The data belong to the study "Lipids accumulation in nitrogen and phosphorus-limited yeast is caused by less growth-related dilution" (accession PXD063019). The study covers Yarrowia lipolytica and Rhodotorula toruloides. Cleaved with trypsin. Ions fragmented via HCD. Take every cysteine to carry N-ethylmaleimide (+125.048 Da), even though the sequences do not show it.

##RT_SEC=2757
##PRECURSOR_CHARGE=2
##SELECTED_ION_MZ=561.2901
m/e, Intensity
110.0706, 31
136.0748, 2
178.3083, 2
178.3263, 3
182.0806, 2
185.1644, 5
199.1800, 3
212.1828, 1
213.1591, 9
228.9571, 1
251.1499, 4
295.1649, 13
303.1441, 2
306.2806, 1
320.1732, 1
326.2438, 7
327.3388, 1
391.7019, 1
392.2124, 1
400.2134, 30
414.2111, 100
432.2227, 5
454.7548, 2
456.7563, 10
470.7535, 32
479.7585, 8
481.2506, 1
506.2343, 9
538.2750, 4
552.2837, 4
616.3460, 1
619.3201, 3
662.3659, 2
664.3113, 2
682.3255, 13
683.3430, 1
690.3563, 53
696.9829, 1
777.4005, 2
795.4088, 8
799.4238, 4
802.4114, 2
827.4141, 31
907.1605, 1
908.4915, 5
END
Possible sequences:
1. YRADIAHLY | 99%
Modified residues: none | Elemental formula: C52H76N14O14 | Intensity explained: 73% | Backbone bonds with an ion: 7 of 8 | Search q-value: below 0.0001 | Peptide ends: one end was not made by the enzyme | Order taken from the database: A3-D4
Fragment matches: y1 (182.0806), y2 (295.1649), y3 (432.2227), y5 (616.3460), y7 (802.4114), y8^2 (479.7585), b2 (320.1732), b4 (506.2343), b5 (619.3201), b6 (690.3563), b7 (827.4141), b7^2 (414.2111), b8^2 (470.7535), b2-17 (303.1441), a6 (662.3659), a7 (799.4238), p-18^2 (552.2837), internal HL (251.1499), H immonium (110.0706), Y immonium (136.0748)